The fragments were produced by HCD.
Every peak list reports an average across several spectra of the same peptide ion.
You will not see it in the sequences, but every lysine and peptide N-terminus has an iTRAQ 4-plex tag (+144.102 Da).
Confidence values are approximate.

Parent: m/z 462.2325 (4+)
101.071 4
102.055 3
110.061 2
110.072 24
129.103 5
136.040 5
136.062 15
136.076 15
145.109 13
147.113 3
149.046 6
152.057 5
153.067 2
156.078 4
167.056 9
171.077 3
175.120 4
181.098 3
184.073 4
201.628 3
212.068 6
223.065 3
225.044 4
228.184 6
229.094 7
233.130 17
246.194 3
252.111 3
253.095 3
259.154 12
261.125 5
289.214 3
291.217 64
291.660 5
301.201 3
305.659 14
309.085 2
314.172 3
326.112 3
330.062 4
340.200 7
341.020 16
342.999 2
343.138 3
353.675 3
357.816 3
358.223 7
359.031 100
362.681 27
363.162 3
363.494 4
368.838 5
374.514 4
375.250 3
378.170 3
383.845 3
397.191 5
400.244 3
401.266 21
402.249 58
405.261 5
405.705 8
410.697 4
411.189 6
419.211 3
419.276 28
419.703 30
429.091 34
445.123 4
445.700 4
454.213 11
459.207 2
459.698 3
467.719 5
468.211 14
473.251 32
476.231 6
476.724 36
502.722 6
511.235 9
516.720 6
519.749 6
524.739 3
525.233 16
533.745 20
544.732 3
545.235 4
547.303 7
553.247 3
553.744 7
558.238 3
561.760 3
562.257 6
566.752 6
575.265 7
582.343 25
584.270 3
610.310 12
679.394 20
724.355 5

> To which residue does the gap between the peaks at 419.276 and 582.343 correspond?
The gap amounts to 163.067; the matching residue is tyrosine (Y) at residue mass 163.063.

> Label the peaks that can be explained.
{"Q immonium": 101.071, "H immonium": 110.072, "Y immonium": 136.076, "tag ion": 145.109, "y2-NH3 2+": 201.628, "int(NN)": 229.094, "int(PY-CO)": 233.130, "int(HN)": 252.111, "int(DH)": 253.095, "b1": 259.154, "int(PY)": 261.125, "y1": 291.217, "b4 2+": 305.659, "y4 2+": 340.200, "int(NNN)": 343.138, "b5-H2O 2+": 353.675, "b2": 358.223, "b5 2+": 362.681, "y2-H2O": 401.266, "y2-NH3": 402.249, "b6-H2O 2+": 410.697, "b6-NH3 2+": 411.189, "y2": 419.276, "b6 2+": 419.703, "b7-H2O 2+": 467.719, "b7-NH3 2+": 468.211, "b3": 473.251, "b7 2+": 476.724, "b8-H2O 2+": 524.739, "b8-NH3 2+": 525.233, "b8 2+": 533.745, "b9-H2O 2+": 575.265, "y3": 582.343, "b9 2+": 584.270, "b4": 610.310, "y4": 679.394, "b5": 724.355}

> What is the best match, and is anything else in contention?
- NVDHNNNNTPYQK (prob. 0.99)

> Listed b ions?
b1, b2, b3, b4, b5, b6, b7, b8 and b9.

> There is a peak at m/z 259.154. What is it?
m/z 259.154, ion b1, the first residue (N), charge 1+.